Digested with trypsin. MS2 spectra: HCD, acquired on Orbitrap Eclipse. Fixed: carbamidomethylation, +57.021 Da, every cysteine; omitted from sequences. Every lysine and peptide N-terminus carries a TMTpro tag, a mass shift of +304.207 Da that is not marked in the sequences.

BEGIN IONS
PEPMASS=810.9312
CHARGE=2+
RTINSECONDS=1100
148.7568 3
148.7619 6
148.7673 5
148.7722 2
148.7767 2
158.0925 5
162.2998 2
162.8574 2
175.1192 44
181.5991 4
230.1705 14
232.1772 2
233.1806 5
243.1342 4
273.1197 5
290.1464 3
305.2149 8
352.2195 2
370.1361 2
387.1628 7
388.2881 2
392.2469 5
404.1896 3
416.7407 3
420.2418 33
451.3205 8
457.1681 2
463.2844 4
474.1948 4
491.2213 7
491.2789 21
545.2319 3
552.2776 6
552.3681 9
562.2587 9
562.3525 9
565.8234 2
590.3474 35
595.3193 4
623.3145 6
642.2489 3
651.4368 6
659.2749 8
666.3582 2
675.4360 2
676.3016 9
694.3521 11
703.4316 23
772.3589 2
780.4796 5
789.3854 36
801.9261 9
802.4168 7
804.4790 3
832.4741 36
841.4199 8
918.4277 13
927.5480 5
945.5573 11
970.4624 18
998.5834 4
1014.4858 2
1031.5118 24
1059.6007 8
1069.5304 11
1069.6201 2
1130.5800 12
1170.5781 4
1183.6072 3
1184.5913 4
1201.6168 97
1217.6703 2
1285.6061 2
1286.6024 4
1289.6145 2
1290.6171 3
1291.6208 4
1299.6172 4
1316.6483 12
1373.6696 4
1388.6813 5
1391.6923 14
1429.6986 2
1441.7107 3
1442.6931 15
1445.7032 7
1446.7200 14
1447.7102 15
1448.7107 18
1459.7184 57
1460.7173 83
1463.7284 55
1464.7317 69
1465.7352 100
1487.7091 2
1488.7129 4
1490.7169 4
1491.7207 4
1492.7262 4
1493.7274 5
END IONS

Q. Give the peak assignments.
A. 175.12 [y1 +R] | 290.15 [y2 +D] | 404.19 [y3 +N] | 491.22 [y4 +S] | 562.26 [y5 +A] | 676.30 [y6 +N] | 789.39 [y7 +L] | 918.43 [y8 +E] | 1031.51 [y9 +L] | 1130.58 [y10 +V] | 1201.62 [y11 +A] | 420.24 [b1 +D] | 491.28 [b2 +A] | 590.35 [b3 +V] | 703.43 [b4 +L] | 832.47 [b5 +E] | 945.56 [b6 +L] | 1059.60 [b7 +N] | 1217.67 [b9 +AS] | 158.09 [y1-NH3] | 273.12 [y2-NH3] | 387.16 [y3-NH3] | 474.19 [y4-NH3] | 545.23 [y5-NH3] | 659.27 [y6-NH3] | 772.36 [y7-NH3] | 1014.49 [y9-NH3] | 1183.61 [y11-H2O] | 1184.59 [y11-NH3] | 927.55 [b6-H2O] | 392.25 [a1] | 463.28 [a2] | 562.35 [a3] | 675.44 [a4] | 804.48 [a5] | 801.93 [precursor-H2O++] | 802.42 [precursor-NH3++] | 243.13 [internal-LE] | 305.21 [whole tag]

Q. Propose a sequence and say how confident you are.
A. DAVLELNASNDR (prob. 99%)

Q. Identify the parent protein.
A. Replication factor C subunit 2 (Rfc2, Q9WUK4), residues 95 to 106.

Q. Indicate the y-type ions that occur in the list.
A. y1, y2, y3, y4, y5, y6, y7, y8, y9, y10 and y11.